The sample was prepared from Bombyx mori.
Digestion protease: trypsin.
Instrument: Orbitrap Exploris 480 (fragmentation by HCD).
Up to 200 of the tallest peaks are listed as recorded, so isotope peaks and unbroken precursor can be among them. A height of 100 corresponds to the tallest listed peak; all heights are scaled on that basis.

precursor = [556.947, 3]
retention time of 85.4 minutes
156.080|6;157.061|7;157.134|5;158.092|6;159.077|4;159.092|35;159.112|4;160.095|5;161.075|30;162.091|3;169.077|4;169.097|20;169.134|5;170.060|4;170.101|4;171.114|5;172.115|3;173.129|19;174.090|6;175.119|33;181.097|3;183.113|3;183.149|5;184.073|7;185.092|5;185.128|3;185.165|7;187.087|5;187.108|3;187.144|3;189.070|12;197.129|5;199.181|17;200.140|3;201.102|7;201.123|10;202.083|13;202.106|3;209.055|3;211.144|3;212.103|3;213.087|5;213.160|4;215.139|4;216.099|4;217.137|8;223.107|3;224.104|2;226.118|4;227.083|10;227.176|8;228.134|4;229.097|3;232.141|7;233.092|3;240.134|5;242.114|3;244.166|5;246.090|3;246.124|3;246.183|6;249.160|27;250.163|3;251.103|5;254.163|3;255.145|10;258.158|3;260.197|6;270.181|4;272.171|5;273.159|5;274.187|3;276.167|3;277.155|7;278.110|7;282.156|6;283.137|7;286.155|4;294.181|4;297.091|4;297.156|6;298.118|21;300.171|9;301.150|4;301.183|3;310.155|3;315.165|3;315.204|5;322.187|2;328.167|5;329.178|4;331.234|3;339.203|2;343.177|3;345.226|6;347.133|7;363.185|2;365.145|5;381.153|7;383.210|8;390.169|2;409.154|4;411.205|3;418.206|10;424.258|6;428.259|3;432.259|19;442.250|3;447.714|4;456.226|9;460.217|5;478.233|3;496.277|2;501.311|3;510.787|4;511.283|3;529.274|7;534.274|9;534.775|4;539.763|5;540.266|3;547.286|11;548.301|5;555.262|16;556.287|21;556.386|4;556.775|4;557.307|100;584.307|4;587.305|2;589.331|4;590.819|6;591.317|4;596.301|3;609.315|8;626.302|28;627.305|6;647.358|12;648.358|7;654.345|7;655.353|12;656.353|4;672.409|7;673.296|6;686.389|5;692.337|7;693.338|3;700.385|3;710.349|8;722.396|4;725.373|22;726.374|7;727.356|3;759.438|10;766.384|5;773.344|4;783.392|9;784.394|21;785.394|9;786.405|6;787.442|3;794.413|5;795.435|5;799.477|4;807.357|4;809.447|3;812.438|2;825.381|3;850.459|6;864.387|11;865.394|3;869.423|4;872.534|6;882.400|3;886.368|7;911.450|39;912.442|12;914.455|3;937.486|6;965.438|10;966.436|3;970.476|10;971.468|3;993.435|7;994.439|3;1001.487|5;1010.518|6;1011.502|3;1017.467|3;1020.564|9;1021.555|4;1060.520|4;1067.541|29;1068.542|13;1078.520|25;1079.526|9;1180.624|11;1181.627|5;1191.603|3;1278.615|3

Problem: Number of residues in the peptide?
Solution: Its length is 17 residues.

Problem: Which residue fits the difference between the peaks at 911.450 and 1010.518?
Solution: The gap comes to 99.068. The residue that fits is valine (V), residue mass 99.068.

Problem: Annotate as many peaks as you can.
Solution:
mz,ion
175.119,y1
232.141,y2
181.097,y3(2+)
418.206,y4
555.262,y5
626.302,y6
725.373,y7
363.185,y7(2+)
911.450,y8
456.226,y8(2+)
1010.518,y9
1067.541,y10
534.274,y10(2+)
1180.624,y11
590.819,y11(2+)
189.070,b2
246.090,b3
158.092,y1-NH3
343.177,y3-H2O
447.714,y8-NH3(2+)
710.349,b15-H2O(2+)
161.075,a2
184.073,GGS-H2O internal
202.083,GGS internal
270.181,VLG internal
301.150,GGSV internal
381.153,HGEG internal
159.092,imm W
160.095,imm W isotope
534.775,y10(2+) isotope
591.317,y11(2+) isotope
627.305,y6 isotope
726.374,y7 isotope
1068.542,y10 isotope
1181.627,y11 isotope

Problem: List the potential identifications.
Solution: GMGGSVLGVWVAHGEGR
How sure: very high
Lower-ranked matches: n/a
Probable co-eluting peptide: ISKEELLM(+15.99)EIPNHDALVVR, 4+, precursor 556.30. Ions: b2 201.123, y2 274.187, b5 587.305, y6 672.409, b6 700.385, y9 1020.564